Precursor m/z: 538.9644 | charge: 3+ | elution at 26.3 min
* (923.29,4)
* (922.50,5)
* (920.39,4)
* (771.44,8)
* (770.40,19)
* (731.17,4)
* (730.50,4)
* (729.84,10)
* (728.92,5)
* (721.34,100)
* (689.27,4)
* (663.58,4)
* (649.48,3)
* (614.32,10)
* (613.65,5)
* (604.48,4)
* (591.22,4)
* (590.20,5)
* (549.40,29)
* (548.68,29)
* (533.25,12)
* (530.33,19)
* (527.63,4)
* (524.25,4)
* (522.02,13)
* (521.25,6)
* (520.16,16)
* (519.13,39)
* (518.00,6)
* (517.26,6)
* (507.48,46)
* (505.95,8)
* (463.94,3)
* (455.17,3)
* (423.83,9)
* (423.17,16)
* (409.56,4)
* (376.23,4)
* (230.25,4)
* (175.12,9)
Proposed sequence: [+229.1629]-SSDAVRPVGQVDR, probability 99%
Elemental formula: C64[13C]4H116N21[15N]O23; Error: +1.6 ppm; Explained intensity: 58%; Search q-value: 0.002; Order taken from the database: S1-D3, P7-G9
Peaks accounted for: b12++ at 721.34, b3 at 519.13, y10++ at 548.68, y7 at 770.40, b3 13C at 520.16, b6++ at 423.17, p-H2O+++ at 533.25, b10++ at 614.32, y1 at 175.12, y7 13C at 771.44, y4 at 517.26, b4 at 590.20, a2 at 376.23, b5 at 689.27, b11++ at 663.58, y8++ at 463.94

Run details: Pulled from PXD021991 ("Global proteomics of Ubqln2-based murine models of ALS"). The study's record names Homo sapiens and Mus musculus. Cleavage enzyme: trypsin. The technique used to fragment the peptides was CID. The fragment scans are low resolution (about ±0.5 m/z).